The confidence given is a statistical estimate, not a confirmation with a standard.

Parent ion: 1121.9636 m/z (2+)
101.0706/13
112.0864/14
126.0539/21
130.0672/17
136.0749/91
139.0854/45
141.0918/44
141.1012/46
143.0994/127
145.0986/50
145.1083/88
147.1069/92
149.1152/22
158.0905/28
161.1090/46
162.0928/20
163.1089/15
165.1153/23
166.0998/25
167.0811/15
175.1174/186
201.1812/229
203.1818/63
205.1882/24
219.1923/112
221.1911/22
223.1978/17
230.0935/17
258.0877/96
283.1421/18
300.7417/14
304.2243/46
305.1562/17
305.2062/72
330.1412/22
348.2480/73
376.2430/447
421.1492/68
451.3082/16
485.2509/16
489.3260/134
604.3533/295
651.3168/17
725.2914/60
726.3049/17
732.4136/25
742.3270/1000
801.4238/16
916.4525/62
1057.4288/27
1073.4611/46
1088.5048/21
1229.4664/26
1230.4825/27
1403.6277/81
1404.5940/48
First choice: (+304.21)-ALDQS(+79.97)DGDEADPC(+57.02)YFR
Est. probability: 99%
Competing matches: none found
Elemental formula: C84[13C]7H136N24[15N]O37PS; Theoretical neutral mass: 2241.9192 Da; Cleavages seen: 9 of 15; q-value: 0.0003
Identified fragments: 101.0706 [immonium Q], 112.0864 [immonium R-NH3], 136.0749 [immonium Y], 158.0905 [y1-NH3], 175.1174 [y1], 230.0935 [int PC(+57.02)-CO], 258.0877 [int PC(+57.02)], 305.1562 [y2-NH3], 348.2480 [a1], 376.2430 [b1], 421.1492 [int PC(+57.02)Y], 485.2509 [y3], 489.3260 [b2], 604.3533 [b3], 725.2914 [y5-NH3], 732.4136 [b4], 742.3270 [y5], 801.4238 [b5-H3PO4], 916.4525 [b6-H3PO4], 1057.4288 [y8], 1088.5048 [b8-H3PO4], 1229.4664 [y10], 1403.6277 [b11-H3PO4]

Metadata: This one is from Drosophila melanogaster. Recorded for this sample: material: male reproductive system (testis, accessory gland, ejaculatory duct, ejaculatory bulb); extract: TiO2 phosphopeptide enrichment; mixed conditions: Wolbachia wMel-infected and uninfected males, 3 replicates each. The protease used was trypsin. Mass spectrometer Q Exactive HF, fragmentation HCD.